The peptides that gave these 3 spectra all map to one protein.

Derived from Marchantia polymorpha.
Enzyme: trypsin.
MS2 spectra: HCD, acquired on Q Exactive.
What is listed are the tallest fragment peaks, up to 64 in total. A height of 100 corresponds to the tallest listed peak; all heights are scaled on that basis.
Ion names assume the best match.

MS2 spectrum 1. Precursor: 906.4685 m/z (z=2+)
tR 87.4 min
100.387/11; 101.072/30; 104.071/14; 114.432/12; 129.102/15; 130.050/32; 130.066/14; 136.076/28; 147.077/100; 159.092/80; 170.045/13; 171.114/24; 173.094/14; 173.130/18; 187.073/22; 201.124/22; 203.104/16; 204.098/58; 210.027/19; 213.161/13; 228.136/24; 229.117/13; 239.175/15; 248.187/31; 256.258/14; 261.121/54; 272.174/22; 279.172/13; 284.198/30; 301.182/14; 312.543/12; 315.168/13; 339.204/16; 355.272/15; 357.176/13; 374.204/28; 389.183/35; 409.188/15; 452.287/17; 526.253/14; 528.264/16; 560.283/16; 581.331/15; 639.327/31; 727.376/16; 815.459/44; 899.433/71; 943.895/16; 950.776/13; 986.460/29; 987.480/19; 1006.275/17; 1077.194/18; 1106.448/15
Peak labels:
immonium Q: 101.07
y1-NH3+: 130.05
y1+: 147.08
immonium W: 159.09
b2+: 171.11
y2-NH3+: 187.07
int VE-CO: 201.12
y2+: 204.10
int IV: 213.16
int LGG: 228.14
int VE: 229.12
y3+: 261.12
b3+: 284.20
int QSV: 315.17
y4-NH3+: 357.18
y4+: 374.20
y5+: 560.28
y10+: 899.43
y11+: 986.46
Putative IDs:
- VAIVEQSVSPGGGAWLGGQ, probability 0.99

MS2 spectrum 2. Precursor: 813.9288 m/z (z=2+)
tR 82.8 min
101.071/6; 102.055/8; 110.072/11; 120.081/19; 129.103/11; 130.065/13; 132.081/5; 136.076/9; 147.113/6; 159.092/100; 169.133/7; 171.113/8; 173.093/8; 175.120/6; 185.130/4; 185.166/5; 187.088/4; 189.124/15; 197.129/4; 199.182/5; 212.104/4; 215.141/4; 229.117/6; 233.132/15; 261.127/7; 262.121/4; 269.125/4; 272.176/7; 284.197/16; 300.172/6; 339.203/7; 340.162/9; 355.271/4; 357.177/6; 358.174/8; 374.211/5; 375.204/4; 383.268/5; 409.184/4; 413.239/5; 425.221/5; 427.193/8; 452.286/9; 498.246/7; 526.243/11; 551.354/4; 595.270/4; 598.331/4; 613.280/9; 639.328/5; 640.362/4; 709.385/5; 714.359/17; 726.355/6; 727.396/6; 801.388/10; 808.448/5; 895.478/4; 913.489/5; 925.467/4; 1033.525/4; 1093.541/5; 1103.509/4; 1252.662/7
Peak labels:
immonium Q: 101.07
immonium E: 102.06
immonium W: 159.09
b2+: 171.11
y2+: 189.12
int PGG: 212.10
int PGGG: 269.13
b3+: 284.20
int PGGGA: 340.16
a4+: 355.27
int VEQ: 357.18
y3+: 375.20
b4+: 383.27
int AIVE: 413.24
int PGGGAW: 526.24
b6+: 640.36
b7-H2O+: 709.39
y8+: 714.36
b7+: 727.40
y9+: 801.39
b8-H2O+: 808.45
b9-H2O+: 895.48
b9+: 913.49
b14+: 1252.66
Putative IDs:
- VAIVEQSVSPGGGAWLG, probability 0.99

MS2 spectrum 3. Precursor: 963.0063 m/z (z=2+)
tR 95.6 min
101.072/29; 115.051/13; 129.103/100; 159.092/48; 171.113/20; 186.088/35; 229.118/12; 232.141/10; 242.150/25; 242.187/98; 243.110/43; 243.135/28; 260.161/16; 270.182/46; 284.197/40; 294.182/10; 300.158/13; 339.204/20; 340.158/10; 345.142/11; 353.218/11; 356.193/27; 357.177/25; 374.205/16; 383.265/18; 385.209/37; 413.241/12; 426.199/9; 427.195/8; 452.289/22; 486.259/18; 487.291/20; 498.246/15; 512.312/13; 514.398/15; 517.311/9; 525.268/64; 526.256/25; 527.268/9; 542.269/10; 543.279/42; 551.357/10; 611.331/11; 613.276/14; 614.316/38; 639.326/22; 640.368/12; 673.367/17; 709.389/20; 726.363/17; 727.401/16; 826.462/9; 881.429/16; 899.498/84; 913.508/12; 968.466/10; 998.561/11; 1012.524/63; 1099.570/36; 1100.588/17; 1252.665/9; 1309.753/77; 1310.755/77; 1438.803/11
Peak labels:
immonium Q: 101.07
immonium W: 159.09
b2+: 171.11
int GGA: 186.09
y2-H2O+: 242.15
int GGQ: 243.11
y2-NH3+: 243.14
y2+: 260.16
b3+: 284.20
y3-NH3+: 300.16
int EQS: 345.14
y4-H2O+: 356.19
y4-NH3+: 357.18
y4+: 374.21
b4+: 383.27
int AIVE: 413.24
y5+: 487.29
b5+: 512.31
b6+: 640.37
y6+: 673.37
b7-H2O+: 709.39
b7+: 727.40
b8+: 826.46
b9+: 913.51
y11+: 1012.52
y12+: 1099.57
b14+: 1252.67
Putative IDs:
- VAIVEQSVSPGGGAWLGGQL, probability 0.99

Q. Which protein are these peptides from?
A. Thiamine thiazole synthase, chloroplastic (THI1, A0A176WS53).

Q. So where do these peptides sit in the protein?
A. VAIVEQSVSPGGGAWLG (120-136), VAIVEQSVSPGGGAWLGGQ (120-138), VAIVEQSVSPGGGAWLGGQL (120-139).

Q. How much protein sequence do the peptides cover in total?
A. Coverage 6% (20/359 residues).